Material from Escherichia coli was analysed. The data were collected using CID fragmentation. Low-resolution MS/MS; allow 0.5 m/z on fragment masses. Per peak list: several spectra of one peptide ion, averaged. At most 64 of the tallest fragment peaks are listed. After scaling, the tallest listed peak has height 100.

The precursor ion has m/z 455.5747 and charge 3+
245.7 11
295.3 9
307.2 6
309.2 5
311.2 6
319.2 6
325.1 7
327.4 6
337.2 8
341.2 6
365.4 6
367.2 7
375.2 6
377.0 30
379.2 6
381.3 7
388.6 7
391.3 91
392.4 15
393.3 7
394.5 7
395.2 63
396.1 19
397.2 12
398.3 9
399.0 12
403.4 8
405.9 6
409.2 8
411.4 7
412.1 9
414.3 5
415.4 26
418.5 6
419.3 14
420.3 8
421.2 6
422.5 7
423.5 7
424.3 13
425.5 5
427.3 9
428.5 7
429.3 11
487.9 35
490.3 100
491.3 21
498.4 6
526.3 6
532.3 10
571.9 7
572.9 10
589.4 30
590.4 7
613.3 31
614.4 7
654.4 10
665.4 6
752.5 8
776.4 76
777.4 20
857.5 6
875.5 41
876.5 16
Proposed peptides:
  DPATLDYVVPFK | very likely, 90%
Calculated monoisotopic mass: 1363.7024 Da
Intensity explained: 60%
Bond coverage: 5 of 11
Protein: Glucose-6-phosphate isomerase (pgi, P0A6T1)
Taxon: Escherichia coli
Labelled peaks: {"y4^2": 245.7, "y5^2": 295.3, "b6^2": 307.2, "b4-18": 367.2, "y6^2": 377.0, "y3": 391.3, "y3+i": 392.4, "b8-18^2": 429.3, "b9^2": 487.9, "y4": 490.3, "y4+i": 491.3, "b5": 498.4, "y9-18^2": 532.3, "y5": 589.4, "y5+i": 590.4, "b6": 613.3, "b6+i": 614.4, "y6": 752.5, "b7": 776.4, "b7+i": 777.4, "b8": 875.5, "b8+i": 876.5}